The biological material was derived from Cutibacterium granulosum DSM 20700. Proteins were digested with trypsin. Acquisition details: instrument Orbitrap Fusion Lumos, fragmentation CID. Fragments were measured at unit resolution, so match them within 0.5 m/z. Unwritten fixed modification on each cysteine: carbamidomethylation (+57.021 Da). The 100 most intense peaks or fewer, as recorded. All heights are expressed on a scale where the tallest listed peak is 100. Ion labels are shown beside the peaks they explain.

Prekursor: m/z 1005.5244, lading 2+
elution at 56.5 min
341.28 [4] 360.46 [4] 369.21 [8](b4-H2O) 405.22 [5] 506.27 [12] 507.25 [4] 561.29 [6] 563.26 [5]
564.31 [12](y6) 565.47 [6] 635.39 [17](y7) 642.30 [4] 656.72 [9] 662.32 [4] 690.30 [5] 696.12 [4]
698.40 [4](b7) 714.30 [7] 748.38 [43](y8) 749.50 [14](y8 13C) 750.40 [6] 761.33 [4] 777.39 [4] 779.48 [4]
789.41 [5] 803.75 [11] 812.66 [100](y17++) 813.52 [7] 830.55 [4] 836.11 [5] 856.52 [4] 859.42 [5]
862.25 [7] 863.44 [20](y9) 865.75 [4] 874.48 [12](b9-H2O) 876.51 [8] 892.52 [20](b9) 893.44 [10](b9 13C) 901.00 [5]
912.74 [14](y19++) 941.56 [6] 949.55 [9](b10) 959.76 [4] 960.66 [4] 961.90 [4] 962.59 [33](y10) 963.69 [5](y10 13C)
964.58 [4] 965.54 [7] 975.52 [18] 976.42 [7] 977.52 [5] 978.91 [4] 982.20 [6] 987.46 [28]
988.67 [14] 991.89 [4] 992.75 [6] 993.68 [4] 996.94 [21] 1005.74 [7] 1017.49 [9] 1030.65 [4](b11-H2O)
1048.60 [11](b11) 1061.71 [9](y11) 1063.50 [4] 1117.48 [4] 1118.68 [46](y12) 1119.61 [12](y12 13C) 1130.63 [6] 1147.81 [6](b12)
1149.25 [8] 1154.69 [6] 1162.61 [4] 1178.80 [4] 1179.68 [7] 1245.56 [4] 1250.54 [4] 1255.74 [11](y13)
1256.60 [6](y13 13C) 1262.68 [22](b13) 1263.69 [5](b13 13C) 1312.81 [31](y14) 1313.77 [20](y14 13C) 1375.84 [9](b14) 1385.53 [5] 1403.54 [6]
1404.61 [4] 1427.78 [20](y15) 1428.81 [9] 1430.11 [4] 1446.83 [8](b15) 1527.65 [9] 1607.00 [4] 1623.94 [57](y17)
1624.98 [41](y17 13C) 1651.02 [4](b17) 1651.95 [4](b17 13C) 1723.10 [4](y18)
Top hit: VSTVPVDGHGVVDLAGFAGGR
Confidence in the match: 99%
PTMs: none
Elemental formula: C88H140N26O28
Calculated monoisotopic mass: 2009.0330 Da
Share of listed intensity explained: 61%
Cleavages seen: 14 of 20
Observed mass: 2009.034 Da
Residues the ladder does not order: V1-S2, P5-V6, G16-F17, A18-R21